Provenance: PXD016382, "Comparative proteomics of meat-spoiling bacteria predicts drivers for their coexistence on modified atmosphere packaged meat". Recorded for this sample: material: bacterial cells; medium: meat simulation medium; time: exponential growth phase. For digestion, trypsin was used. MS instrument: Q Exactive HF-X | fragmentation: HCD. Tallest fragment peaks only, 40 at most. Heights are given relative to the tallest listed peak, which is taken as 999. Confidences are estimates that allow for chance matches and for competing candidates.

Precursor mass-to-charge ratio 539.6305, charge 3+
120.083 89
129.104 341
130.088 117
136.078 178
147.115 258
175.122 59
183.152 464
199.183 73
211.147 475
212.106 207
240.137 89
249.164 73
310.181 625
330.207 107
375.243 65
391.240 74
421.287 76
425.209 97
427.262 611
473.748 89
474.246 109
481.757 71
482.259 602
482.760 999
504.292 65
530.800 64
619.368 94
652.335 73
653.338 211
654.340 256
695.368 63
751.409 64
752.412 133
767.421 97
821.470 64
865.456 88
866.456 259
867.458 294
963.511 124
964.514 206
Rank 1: unassigned
Observed mass: 1615.870 Da